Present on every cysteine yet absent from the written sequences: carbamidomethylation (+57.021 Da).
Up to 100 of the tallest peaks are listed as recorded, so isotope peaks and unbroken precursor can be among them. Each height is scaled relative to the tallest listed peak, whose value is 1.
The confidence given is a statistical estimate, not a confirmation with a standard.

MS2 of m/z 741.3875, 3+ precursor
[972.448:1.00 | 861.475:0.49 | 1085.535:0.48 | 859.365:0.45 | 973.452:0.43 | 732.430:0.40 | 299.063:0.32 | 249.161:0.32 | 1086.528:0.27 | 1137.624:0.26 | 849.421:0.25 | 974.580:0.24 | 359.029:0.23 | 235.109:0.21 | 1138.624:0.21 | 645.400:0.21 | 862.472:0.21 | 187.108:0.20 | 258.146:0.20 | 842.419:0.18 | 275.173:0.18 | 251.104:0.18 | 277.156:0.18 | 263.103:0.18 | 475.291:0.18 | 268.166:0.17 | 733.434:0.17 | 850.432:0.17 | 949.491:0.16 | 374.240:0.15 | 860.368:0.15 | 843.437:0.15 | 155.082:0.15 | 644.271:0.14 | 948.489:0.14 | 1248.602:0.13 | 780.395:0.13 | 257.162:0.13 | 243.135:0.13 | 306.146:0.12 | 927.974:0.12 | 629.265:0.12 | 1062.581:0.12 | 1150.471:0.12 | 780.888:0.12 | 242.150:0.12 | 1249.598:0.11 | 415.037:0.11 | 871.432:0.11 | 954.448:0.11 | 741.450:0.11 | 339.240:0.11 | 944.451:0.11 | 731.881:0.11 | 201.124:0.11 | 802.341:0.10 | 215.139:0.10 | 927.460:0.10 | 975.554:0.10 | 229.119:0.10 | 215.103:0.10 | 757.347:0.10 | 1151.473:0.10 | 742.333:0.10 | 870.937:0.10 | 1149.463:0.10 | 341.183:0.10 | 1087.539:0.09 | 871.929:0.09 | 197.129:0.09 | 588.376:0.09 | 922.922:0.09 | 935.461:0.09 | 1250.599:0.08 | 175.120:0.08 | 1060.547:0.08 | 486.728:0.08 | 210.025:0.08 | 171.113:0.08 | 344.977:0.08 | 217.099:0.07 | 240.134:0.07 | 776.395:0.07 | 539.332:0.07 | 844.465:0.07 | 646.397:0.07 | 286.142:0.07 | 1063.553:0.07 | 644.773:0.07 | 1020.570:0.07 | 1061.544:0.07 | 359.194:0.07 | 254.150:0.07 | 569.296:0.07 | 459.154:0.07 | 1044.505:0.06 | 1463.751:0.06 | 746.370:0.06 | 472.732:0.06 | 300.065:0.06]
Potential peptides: {"SGAKPDMDGLIYLESGLTVQK": "high"}
PTMs: none
Precursor error: +4.8 ppm
Intensity explained: 44%
Backbone bonds with an ion: 12 of 20
From protein: Calcineurin-like phosphoesterase domain-containing protein (FUG_LOCUS462804, A0A2H3FRP6)
Precursor neutral mass: 2221.141 Da
Order taken from the database: S1-D8, Q20-K21
Explained peaks: {"257.162": "y2-H2O", "258.146": "y2-NH3", "275.173": "y2", "286.142": "DGL internal", "341.183": "KPD internal", "359.194": "SGLT internal", "374.240": "y3", "459.154": "PDMD internal", "475.291": "y4", "486.728": "b10^2", "588.376": "y5", "629.265": "PDMDGL internal", "645.400": "y6", "646.397": "y6 iso1", "732.430": "y7", "733.434": "y7 iso1", "802.341": "b8", "859.365": "b9", "860.368": "b9 iso1", "861.475": "y8", "862.472": "y8 iso1", "944.451": "a10", "954.448": "b10-H2O", "972.448": "b10", "973.452": "b10 iso1", "1085.535": "b11", "1137.624": "y10", "1138.624": "y10 iso1", "1248.602": "b12", "1249.598": "b12 iso1", "1250.599": "b12 iso2"}

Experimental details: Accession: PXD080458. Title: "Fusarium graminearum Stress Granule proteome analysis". The sample was sourced from Fusarium graminearum. Proteins were subjected to digestion with trypsin. Spectra were acquired on Q Exactive.